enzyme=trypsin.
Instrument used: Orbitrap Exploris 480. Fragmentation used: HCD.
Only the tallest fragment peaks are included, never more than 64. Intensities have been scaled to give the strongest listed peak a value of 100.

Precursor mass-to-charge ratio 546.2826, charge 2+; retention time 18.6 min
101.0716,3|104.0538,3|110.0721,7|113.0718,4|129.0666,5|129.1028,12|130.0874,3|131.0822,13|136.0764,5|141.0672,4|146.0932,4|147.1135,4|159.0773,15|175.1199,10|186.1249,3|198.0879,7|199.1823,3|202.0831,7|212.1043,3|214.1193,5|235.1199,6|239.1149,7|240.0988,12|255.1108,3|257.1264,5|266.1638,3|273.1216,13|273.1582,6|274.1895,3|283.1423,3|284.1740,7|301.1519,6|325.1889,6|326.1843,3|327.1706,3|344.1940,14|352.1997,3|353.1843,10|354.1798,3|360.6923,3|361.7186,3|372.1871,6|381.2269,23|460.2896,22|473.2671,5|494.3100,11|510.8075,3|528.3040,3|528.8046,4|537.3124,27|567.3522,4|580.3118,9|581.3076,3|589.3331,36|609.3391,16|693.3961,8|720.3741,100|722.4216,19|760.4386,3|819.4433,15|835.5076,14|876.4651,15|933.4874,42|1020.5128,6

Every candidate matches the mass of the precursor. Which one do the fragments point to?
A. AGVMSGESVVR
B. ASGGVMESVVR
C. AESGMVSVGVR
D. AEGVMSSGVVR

Answer: B (ASGGVMESVVR). Matched b and y ions: 6 for A, 13 for B, 3 for C and 3 for D.

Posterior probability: 99%
Peaks accounted for: {"720.3741": "y6", "933.4874": "y9", "589.3331": "y5", "460.2896": "y4", "819.4433": "y7", "876.4651": "y8", "159.0773": "b2", "344.1940": "a5", "131.0822": "a2", "273.1216": "b4", "175.1199": "y1", "198.0879": "b3-H2O", "202.0831": "int. SGG", "301.1519": "int. SGGV", "372.1871": "b5", "1020.5128": "y10", "214.1193": "int. GGV", "141.0672": "b2-H2O", "255.1108": "b4-H2O", "354.1798": "b5-H2O", "274.1895": "y2", "104.0538": "immonium M", "360.6923": "y6++"}